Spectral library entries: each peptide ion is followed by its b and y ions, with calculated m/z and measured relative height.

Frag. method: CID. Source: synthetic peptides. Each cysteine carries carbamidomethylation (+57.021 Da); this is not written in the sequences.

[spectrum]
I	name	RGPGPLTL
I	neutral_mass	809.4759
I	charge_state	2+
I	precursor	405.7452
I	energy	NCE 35
Product m/z;Rel. Int.;annotation
132.102;170;y1
214.130;31;b2
233.132;406;b5++
233.150;406;y2
289.674;18;b6++
311.183;3;b3
340.198;1000;b7++
346.234;5;y3
368.204;39;b4
443.286;34;y4
465.257;6;b5
500.308;2;y5
578.341;570;b6
597.361;38;y6
654.382;1;y7
679.389;680;b7

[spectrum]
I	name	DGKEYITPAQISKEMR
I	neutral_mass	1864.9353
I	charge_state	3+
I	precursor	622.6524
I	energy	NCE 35
Product m/z;Rel. Int.;annotation
175.119;15;y1
218.105;2;y3++
282.152;11;y4++
297.132;80;b5++
301.151;43;b3
306.159;232;y2
325.668;22;y5++
382.210;51;y6++
404.198;21;b7++
430.193;177;b4
435.202;97;y3
446.239;72;y7++
452.724;32;b8++
481.758;54;y8++
488.243;51;b9++
530.284;396;y9++
552.272;69;b10++
563.297;146;y4
580.808;355;y10++
593.257;182;b5
608.814;167;b11++
637.350;275;y11++
650.329;287;y5
652.330;73;b12++
706.341;161;b6
716.378;76;b13++
718.882;828;y12++
763.413;274;y6
780.899;297;b14++
783.403;1000;y13++
807.388;173;b7
846.419;99;b15++
847.451;52;y14++
875.961;15;y15++
891.472;91;y7
904.441;34;b8
962.509;39;y8
975.478;29;b9
1059.562;142;y9
1103.537;39;b10
1160.609;33;y10
1216.621;12;b11
1273.693;6;y11
1303.653;4;b12

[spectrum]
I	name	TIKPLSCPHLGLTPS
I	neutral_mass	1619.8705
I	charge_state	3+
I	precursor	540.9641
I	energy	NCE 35
Product m/z;Rel. Int.;annotation
203.103;87;y2
215.139;4;b2
277.189;1;b5++
304.150;12;y3
320.705;1;b6++
343.234;2;b3
400.720;4;b7++
411.229;1;y8++
417.234;1;y4
440.287;1;b4
449.247;1;b8++
491.245;68;y9++
517.776;5;b9++
553.371;1;b5
574.318;3;b10++
587.340;1;y6
602.829;11;b11++
639.829;1;y12++
640.403;2;b6
659.371;79;b12++
703.877;15;y13++
709.895;1000;b13++
760.419;1;y14++
800.433;2;b7
821.452;4;y8
897.486;1;b8
981.482;1;y9
1034.545;1;b9
1204.651;1;b11

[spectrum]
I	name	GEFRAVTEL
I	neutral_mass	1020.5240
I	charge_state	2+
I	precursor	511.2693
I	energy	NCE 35
Product m/z;Rel. Int.;annotation
187.071;38;b2
245.624;3;b4++
261.145;102;y2
330.677;8;b6++
334.140;10;b3
362.192;599;y3
381.201;20;b7++
418.237;43;y7++
445.722;813;b8++
461.261;46;y4
482.759;5;y8++
490.241;82;b4
532.298;41;y5
561.278;58;b5
660.346;1000;b6
688.399;29;y6
761.394;473;b7
835.467;115;y7
890.437;550;b8

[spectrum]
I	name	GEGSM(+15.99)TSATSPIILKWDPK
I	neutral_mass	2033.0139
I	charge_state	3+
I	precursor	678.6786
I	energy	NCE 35
Product m/z;Rel. Int.;annotation
244.093;236;b3
244.166;236;y2
331.125;13;b4
337.187;1;y5++
359.193;3;y3
450.271;3;y7++
478.160;14;b5
545.272;17;y4
555.340;19;y9++
579.208;14;b6
598.856;26;y10++
649.379;63;y11++
673.367;5;y5
684.898;20;y12++
728.414;143;y13++
737.277;10;b8
745.382;6;b15++
778.938;190;y14++
786.451;16;y6
838.325;20;b9
838.422;20;b16++
852.455;97;y15++
895.935;1000;b17++
895.971;1000;y16++
899.535;10;y7
924.482;208;y17++
925.357;46;b10
989.004;2;y18++
1012.619;2;y8
1022.410;1;b11
1109.672;3;y9
1135.494;9;b12
1196.704;2;y10
1248.578;17;b13
1297.751;1;y11
1361.662;17;b14
1368.789;1;y12
1455.821;1;y13
1489.757;1;b15

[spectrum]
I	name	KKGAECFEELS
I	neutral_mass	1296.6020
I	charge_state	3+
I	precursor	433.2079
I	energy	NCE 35
Product m/z;Rel. Int.;annotation
129.102;3;b2++
193.132;1;b4++
219.134;7;y2
257.197;2;b2
257.653;2;b5++
314.219;1;b3
337.668;6;b6++
348.177;5;y3
385.256;2;b4
411.202;5;b7++
475.724;13;b8++
477.219;4;y4
514.298;2;b5
540.245;110;b9++
585.261;5;y10++
596.787;1000;b10++
624.288;1;y5
674.329;1;b6
784.318;1;y6
821.397;1;b7
950.440;1;b8
1079.483;1;b9
1169.514;1;y10

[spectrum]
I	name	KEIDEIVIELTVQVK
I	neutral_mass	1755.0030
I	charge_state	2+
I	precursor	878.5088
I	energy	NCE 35
Product m/z;Rel. Int.;annotation
246.181;7;y2
258.145;44;b2
371.229;109;b3
374.240;173;y3
414.229;44;b7++
465.287;26;y8++
473.308;314;y4
486.256;265;b4
535.292;70;b9++
571.363;72;y10++
574.356;271;y5
591.834;180;b10++
615.298;322;b5
642.358;139;b11++
687.440;374;y6
691.893;152;b12++
693.398;89;y12++
728.383;732;b6
755.922;184;b13++
805.456;369;b14++
814.461;946;y14++
816.483;1000;y7
827.451;743;b7
929.567;827;y8
940.535;418;b8
1028.635;957;y9
1069.578;318;b9
1141.719;395;y10
1182.662;219;b10
1270.762;497;y11
1283.709;249;b11
1382.778;102;b12
1385.789;215;y12
1498.873;213;y13
1510.836;399;b13
1609.905;189;b14
1627.915;175;y14